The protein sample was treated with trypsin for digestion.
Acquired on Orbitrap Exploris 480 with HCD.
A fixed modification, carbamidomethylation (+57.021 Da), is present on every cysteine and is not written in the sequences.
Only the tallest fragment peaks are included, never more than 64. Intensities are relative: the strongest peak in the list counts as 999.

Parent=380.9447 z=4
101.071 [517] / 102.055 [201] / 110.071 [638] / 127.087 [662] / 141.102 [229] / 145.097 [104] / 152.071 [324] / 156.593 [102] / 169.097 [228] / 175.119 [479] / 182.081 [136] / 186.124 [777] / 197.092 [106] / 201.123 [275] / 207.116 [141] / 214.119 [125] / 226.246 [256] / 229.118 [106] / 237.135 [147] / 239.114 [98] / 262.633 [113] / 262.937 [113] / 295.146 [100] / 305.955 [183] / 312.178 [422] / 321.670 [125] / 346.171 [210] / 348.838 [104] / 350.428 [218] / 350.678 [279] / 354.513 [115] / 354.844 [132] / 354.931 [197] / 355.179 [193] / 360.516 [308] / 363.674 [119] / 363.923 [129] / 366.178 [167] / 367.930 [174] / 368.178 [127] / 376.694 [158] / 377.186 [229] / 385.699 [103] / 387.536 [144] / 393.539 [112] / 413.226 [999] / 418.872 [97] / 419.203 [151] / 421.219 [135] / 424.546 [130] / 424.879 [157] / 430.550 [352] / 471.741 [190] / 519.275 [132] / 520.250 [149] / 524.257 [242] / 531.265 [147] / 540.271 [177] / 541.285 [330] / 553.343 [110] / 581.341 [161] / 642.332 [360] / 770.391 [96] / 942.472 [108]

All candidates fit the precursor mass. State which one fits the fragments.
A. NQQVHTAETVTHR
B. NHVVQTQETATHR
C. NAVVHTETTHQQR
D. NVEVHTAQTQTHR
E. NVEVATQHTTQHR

Option D, NVEVHTAQTQTHR.

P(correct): 99%
Peak identities: 101.071 imm(Q); 102.055 imm(E); 110.071 imm(H); 156.593 y2^2+; 175.119 y1; 186.124 a2; 197.092 b2-NH3; 201.123 internal VE-CO; 207.116 y3^2+; 214.119 b2; 229.118 internal VE; 237.135 internal VH; 239.114 internal HT; 262.633 y4-NH3^2+; 312.178 y2; 321.670 y5^2+; 360.516 y9^3+; 366.178 internal EVH; 377.186 y6-NH3^2+; 385.699 y6^2+; 393.539 y10^3+; 413.226 y3; 421.219 y7^2+; 471.741 y8^2+; 524.257 y4-NH3; 531.265 y9-H2O^2+; 540.271 y9^2+; 541.285 y4; 642.332 y5; 770.391 y6; 942.472 y8